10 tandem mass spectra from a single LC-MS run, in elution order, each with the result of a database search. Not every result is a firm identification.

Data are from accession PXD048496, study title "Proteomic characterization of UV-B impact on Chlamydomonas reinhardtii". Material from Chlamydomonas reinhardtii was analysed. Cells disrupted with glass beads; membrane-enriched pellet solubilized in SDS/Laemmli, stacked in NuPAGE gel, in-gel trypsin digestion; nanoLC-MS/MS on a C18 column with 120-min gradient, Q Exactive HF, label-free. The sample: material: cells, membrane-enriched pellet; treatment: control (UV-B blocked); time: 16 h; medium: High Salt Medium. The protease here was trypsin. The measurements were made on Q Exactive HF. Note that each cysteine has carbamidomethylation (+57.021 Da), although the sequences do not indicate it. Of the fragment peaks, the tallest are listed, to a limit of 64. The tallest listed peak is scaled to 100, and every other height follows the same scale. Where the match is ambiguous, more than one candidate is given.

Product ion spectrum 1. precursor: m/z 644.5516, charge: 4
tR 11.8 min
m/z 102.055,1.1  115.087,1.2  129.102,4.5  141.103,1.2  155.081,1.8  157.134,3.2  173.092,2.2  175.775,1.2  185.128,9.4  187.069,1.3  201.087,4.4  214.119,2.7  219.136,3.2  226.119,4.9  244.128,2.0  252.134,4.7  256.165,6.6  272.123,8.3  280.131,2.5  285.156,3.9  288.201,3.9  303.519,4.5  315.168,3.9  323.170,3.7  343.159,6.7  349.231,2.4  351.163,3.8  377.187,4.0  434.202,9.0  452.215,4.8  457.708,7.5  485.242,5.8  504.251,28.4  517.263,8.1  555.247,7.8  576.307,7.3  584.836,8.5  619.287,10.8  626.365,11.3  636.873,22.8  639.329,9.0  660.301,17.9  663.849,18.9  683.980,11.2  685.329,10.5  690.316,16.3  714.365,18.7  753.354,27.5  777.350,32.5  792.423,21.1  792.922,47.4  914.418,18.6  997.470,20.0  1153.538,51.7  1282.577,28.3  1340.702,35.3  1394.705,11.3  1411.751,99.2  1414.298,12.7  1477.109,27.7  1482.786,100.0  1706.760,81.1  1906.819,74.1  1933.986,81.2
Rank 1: LAAAEAAAAEGGSHSGAPAAHSADGGAGSR
Estimated probability: 90%
Mass error: -1.3 ppm
Taxon: Chlamydomonas reinhardtii
Observed mass: 2574.177 Da
Peak assignments: y(20) = 1706.760, y(22) = 1906.819, y(13) = 1153.538, y(9) = 777.350, y(6) = 504.251, y(17)^2 = 753.354, y(10) = 914.418, y(8) = 690.316, y(7) = 619.287, b(2) = 185.128, int. AAE = 272.123, y(10)^2 = 457.708, int. AAAE = 343.159, b(3) = 256.165, int. GAP = 226.119, int. AAAA = 285.156, a(2) = 157.134, int. AAA = 214.119, imm. E = 102.055

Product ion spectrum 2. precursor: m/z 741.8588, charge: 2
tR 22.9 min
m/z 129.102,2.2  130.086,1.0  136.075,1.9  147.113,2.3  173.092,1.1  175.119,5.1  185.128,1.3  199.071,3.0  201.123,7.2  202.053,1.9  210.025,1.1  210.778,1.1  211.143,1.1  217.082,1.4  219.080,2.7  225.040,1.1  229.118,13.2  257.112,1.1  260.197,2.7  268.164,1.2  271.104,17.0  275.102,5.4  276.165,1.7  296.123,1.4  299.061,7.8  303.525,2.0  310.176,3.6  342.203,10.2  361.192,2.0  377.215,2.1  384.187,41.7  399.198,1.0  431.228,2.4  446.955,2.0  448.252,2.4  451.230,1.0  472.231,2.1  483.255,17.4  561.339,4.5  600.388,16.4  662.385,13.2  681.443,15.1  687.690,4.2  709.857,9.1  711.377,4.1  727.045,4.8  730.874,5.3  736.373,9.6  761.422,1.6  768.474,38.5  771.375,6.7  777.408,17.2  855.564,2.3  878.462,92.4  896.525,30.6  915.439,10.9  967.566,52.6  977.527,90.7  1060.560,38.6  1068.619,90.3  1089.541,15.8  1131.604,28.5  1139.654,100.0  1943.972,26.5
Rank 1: DTAAM[+15.9949]VTDTIATTR
Estimated probability: 98%
Mass error: -0.1 ppm
Taxon: Chlamydomonas reinhardtii
Observed mass: 1481.703 Da
Peak assignments: y(8) = 878.462, y(9) = 977.527, y(10)-64 = 1060.560, y(11)-64 = 1131.604, y(7) = 777.408, y(6) = 662.385, parent-64^2 = 709.857, y(1) = 175.119, y(5) = 561.339, b(2)-18 = 199.071, y(4) = 448.252, y(4)-17 = 431.228, y(3) = 377.215, y(2) = 276.165, b(2) = 217.082
Another precursor seems to contribute: DLLATAQSPRPALK [z=2] - y(1) = 147.113, b(2) = 229.118, y(2) = 260.197, b(3) = 342.203, y(6) = 681.443, y(7) = 768.474, y(9) = 967.566, y(10) = 1068.619, y(11) = 1139.654

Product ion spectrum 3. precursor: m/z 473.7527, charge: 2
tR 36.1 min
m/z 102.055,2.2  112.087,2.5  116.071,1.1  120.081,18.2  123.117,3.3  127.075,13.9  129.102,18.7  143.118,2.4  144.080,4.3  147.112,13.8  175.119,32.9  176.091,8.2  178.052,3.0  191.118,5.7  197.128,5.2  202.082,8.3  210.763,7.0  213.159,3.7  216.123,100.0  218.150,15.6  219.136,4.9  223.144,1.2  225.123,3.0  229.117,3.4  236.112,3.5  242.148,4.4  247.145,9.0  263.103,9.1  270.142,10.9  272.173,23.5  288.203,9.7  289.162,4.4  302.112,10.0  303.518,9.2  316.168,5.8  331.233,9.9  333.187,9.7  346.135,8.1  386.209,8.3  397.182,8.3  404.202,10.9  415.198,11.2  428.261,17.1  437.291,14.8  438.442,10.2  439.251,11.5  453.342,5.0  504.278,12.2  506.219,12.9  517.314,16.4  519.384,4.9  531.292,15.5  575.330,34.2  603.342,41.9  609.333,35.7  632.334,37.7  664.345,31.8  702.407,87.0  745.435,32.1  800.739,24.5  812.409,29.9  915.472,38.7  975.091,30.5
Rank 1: SNLDWLAK
Estimated probability: 90%
Mass error: -1.2 ppm
Taxon: Chlamydomonas reinhardtii
Observed mass: 945.491 Da
Peak assignments: y(5) = 632.334, y(1)-18 = 129.102, y(4) = 517.314, y(2) = 218.150, y(1) = 147.112, y(3) = 331.233, b(2) = 202.082

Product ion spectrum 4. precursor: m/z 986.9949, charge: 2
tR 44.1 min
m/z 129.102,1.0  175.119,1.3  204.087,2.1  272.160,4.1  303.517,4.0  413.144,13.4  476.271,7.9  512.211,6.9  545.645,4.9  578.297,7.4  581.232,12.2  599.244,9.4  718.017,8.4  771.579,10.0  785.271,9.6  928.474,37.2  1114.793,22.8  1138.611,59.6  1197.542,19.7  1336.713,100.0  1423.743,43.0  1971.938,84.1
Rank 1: AVTMM[+15.9949]SPTPLPLSAADAQR
Estimated probability: 60%
Lower-ranked matches: AVTM[+15.9949]MSPTPLPLSAADAQR, probability 30%
The site of the modification is ambiguous.
Taxon: Chlamydomonas reinhardtii
Observed mass: 1971.975 Da
Peak assignments, taking the likeliest candidate: y(13) = 1336.713, y(11) = 1138.611, y(14) = 1423.743, y(9) = 928.474, b(3) = 272.160, y(1) = 175.119

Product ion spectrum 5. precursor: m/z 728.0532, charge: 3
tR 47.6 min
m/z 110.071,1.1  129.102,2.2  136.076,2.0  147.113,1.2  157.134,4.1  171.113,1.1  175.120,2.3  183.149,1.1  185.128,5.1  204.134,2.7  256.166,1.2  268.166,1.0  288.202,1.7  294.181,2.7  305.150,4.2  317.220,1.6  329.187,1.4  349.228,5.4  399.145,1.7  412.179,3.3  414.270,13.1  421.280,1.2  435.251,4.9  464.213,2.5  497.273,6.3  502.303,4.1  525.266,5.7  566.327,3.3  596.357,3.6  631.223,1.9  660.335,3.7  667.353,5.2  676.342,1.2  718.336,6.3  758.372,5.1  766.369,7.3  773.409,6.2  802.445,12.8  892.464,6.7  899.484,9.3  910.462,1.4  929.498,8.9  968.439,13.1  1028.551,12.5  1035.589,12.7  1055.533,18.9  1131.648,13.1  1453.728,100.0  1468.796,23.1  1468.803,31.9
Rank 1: ALAEDTLPAGLRGDPAGYPIGK
Estimated probability: 90%
Mass error: -2.4 ppm
Taxon: Chlamydomonas reinhardtii
Observed mass: 2181.138 Da
Peak assignments: y(15) = 1468.796, y(4) = 414.270, y(8) = 802.445, y(18)^2 = 899.484, b(2) = 185.128, a(2) = 157.134, y(2) = 204.134, y(1)-18 = 129.102, imm. Y = 136.076, y(3) = 317.220, y(1) = 147.113, b(3) = 256.166

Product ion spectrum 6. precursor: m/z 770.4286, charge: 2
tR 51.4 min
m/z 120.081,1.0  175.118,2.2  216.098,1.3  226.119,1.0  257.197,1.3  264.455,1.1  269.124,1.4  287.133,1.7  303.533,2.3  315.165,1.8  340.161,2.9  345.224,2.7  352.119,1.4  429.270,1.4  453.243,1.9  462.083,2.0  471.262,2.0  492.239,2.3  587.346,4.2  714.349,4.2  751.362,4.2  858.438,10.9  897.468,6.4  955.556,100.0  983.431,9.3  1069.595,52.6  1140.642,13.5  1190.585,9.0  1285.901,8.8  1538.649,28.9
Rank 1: IANTANPGTILEGIR
Estimated probability: 90%
Mass error: +0.6 ppm
Taxon: Chlamydomonas reinhardtii
Observed mass: 1538.843 Da
Peak assignments: y(9) = 955.556, y(10) = 1069.595, y(11) = 1140.642, y(5) = 587.346, int. ANPG = 340.161, y(3) = 345.224, y(1) = 175.118, b(5) = 471.262, b(5)-18 = 453.243, int. ANT = 287.133, int. NPG = 269.124, int. NT = 216.098

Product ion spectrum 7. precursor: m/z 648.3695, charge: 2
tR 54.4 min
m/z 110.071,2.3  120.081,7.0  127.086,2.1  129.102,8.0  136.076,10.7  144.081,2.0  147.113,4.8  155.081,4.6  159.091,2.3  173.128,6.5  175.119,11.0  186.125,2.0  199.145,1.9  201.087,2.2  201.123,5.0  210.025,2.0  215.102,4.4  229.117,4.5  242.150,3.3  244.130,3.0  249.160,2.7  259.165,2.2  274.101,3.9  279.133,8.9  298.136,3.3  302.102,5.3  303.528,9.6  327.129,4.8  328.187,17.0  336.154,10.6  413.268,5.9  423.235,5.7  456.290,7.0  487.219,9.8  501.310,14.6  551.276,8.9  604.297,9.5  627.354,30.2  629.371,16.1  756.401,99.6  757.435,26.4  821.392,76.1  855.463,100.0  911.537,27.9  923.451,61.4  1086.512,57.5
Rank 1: VDLLVEGNPLAR
Estimated probability: 99%
Mass error: -0.0 ppm
Taxon: Chlamydomonas reinhardtii
Observed mass: 1294.724 Da
Peak assignments: y(8) = 855.463, y(7) = 756.401, y(6) = 627.354, b(3) = 328.187, y(1) = 175.119, y(4) = 456.290, b(2) = 215.102
Another precursor seems to contribute: SGPRPADLEYVQQALAAR [z=3] - y(5) = 501.310, y(6) = 629.371, b(9) = 923.451, b(10) = 1086.512

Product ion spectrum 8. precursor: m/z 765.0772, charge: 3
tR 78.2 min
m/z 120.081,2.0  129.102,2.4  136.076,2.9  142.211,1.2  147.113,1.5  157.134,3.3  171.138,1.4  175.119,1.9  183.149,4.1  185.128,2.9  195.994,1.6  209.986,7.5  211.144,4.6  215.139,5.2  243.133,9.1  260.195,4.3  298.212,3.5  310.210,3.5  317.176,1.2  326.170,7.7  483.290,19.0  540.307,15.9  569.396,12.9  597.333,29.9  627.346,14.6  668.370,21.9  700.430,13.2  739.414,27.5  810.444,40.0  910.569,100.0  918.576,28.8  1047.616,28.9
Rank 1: ALLSAAAAAALDAAGSSAAAAGGPPAAK
Estimated probability: 90%
Mass error: +1.0 ppm
Taxon: Chlamydomonas reinhardtii
Observed mass: 2292.210 Da
Peak assignments: y(10) = 810.444, y(7) = 597.333, y(9) = 739.414, y(8) = 668.370, y(5) = 483.290, y(6) = 540.307, b(3) = 298.212, a(2) = 157.134, b(2) = 185.128, y(1)-18 = 129.102, y(1) = 147.113

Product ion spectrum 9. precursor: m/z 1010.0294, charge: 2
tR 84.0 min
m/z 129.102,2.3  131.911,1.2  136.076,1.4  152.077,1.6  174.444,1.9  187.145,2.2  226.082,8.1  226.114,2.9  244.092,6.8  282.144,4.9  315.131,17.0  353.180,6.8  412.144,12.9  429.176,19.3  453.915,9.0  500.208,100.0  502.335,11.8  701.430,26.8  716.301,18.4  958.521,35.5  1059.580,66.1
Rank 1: [+42.0106]-SNANAFSLLTGAEAQLNKK
Estimated probability: 90%
Mass error: +0.5 ppm
Taxon: Chlamydomonas reinhardtii
Observed mass: 2018.044 Da
Peak assignments: b(5) = 500.208, y(10) = 1059.580, y(9) = 958.521, y(6) = 701.430, b(4) = 429.176, b(7)-18 = 716.301, b(3) = 315.131, b(4)-17 = 412.144, y(4) = 502.335, b(2)-18 = 226.082, b(2) = 244.092, y(1)-18 = 129.102

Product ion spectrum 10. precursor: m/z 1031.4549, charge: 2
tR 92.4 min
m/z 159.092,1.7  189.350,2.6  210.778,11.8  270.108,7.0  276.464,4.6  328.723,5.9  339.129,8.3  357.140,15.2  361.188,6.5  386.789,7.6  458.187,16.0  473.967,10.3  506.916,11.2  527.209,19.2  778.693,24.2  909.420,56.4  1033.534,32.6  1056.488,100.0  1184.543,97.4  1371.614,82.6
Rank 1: [+42.0106]-ASSSTSEWQFLQCFGER
Estimated probability: 90%
Mass error: +2.6 ppm
Taxon: Chlamydomonas reinhardtii
Observed mass: 2060.895 Da
Peak assignments: y(8) = 1056.488, y(9) = 1184.543, y(7) = 909.420, b(5)-18 = 458.187, b(4)-18 = 357.140, b(3)-18 = 270.108, y(3) = 361.188, imm. W = 159.092